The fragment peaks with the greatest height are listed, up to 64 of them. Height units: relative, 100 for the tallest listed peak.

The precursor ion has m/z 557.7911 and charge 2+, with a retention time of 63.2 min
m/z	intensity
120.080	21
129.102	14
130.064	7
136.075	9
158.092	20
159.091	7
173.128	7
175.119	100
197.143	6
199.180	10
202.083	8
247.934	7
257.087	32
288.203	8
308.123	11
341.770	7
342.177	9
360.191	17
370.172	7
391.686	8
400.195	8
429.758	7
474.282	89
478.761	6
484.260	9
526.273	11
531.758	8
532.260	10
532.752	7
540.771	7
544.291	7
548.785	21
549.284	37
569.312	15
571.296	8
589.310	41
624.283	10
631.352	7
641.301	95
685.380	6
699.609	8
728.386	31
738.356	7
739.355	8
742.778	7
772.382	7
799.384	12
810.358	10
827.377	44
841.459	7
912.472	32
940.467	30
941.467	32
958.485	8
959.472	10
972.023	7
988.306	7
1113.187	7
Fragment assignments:
m/z 175.119: y1
m/z 288.203: y2
m/z 474.282: y3
m/z 589.310: y4
m/z 257.087: b2
m/z 370.172: b3
m/z 526.273: b4
m/z 641.301: b5
m/z 827.377: b6
m/z 940.467: b7
m/z 158.092: y1-17
m/z 571.296: y4-18
m/z 728.386: y5-17
m/z 810.358: b6-17
m/z 342.177: a3
m/z 799.384: a6
m/z 912.472: a7
m/z 548.785: p-18(2+)
m/z 159.091: imm. W
m/z 941.467: b7 isotope
Possible peptides:
1. [Formyl]-NNLRDWLR - 90%
Modifications: formylation on the N-terminus
Calculated monoisotopic mass: 1113.5679 Da
Error: -0.3 ppm
Share of listed intensity explained: 64%
Precursor neutral mass: 1113.568 Da
Stretches of unproven order: N1-N2

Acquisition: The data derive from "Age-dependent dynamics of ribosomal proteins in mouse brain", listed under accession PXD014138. Taxonomy: Mus musculus. Experimental condition: strain: CD-1 IGS. Proteins were cut into peptides with trypsin. The measurements were made on Orbitrap Fusion.